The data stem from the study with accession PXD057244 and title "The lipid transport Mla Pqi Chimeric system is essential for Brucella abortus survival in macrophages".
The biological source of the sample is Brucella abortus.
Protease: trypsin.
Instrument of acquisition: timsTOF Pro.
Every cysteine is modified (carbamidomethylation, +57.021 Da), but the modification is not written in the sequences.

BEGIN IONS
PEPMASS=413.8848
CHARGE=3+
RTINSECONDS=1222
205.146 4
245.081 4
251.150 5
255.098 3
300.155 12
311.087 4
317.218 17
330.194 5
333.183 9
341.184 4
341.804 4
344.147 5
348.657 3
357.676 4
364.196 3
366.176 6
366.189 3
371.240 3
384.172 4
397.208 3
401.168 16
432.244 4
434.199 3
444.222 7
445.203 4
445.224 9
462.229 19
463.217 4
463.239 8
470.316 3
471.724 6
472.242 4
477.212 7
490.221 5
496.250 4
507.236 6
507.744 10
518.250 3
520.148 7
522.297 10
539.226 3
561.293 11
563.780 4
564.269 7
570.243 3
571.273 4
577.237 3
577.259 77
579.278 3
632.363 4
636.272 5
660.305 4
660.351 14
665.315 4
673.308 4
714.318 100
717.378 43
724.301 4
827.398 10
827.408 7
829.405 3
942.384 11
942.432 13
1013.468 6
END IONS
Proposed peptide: ILADLHDETGR, very strong, 99%
Chemical formula: C52H86N16O19 | Precursor mass error: +5.7 ppm | Matched intensity: 50% | Source protein: Peptidase, M20/M25/M40 family (BruAb1_0118, Q57FQ0) | Precursor neutral mass: 1238.633 Da
Identified fragments: y3+ at 333.18; y4+ at 462.23; y5+ at 577.26; y6+ at 714.32; y7+ at 827.40; y8+ at 942.43; y8++ at 471.72; y9+ at 1013.47; y9++ at 507.24; y10++ at 563.78; y4-H2O+ at 444.22; y4-NH3+ at 445.20; y6-H2O++ at 348.66; b8-H2O++ at 445.22; int(LH) at 251.15; int(LAD) at 300.16; int(DLH) at 366.18